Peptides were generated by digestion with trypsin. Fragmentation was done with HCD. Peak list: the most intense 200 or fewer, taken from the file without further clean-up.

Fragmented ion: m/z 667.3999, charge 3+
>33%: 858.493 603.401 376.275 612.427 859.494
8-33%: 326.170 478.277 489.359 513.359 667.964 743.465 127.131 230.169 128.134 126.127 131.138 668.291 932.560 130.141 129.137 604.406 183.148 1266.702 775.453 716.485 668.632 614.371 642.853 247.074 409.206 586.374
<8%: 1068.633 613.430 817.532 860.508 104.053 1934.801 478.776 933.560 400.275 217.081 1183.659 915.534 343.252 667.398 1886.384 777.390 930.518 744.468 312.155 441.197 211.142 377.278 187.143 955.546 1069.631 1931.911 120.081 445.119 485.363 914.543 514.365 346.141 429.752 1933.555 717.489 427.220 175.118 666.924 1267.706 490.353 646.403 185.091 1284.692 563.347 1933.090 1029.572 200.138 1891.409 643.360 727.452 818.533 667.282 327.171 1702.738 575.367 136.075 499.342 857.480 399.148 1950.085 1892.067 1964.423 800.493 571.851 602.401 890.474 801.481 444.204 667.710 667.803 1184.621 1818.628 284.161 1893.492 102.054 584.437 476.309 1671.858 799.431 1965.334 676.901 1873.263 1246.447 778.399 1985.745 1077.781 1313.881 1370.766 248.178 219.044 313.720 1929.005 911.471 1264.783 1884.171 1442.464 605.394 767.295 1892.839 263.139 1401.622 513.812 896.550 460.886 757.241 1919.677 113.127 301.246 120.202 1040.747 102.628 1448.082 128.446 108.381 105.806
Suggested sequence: [TMT6plex]-LGIVMDPIDTINIK[TMT6plex]
ID confidence: highly likely
Modifications: a TMT 6/10/11-plex tag on the N-terminus and a TMT 6/10/11-plex tag on K14
Error: -0.7 ppm
Explained intensity: 69%
Precursor neutral mass: 1999.178 Da
Peak assignments: 376.28 = y1, 489.36 = y2, 603.40 = y3, 716.49 = y4, 817.53 = y5, 932.56 = y6, 571.85 = y8 2+, 343.25 = b1, 400.28 = b2, 513.36 = b3, 612.43 = b4, 743.47 = b5, 858.49 = b6, 955.55 = b7, 1068.63 = b8, 1183.66 = b9, 586.37 = y3-NH3, 914.54 = y6-H2O, 915.53 = y6-NH3, 1266.70 = b10-H2O, 485.36 = a3, 667.40 = p 3+, 183.15 = internal PI-CO, 211.14 = internal PI, 217.08 = internal DT, 247.07 = internal MD, 326.17 = internal DPI, 346.14 = internal VMD, 427.22 = internal PIDT, 441.20 = internal DPID, 444.20 = internal DTIN, 104.05 = M immonium, 230.17 = whole tag, 126.13 = reporter, 127.13 = reporter, 128.13 = reporter, 129.14 = reporter, 130.14 = reporter, 131.14 = reporter, 327.17 = internal DPI M+1, 377.28 = y1 M+1, 514.37 = b3 M+1, 604.41 = y3 M+1, 613.43 = b4 M+1, 717.49 = y4 M+1, 744.47 = b5 M+1, 818.53 = y5 M+1, 859.49 = b6 M+1, 933.56 = y6 M+1, 1069.63 = b8 M+1, 1267.71 = b10-H2O M+1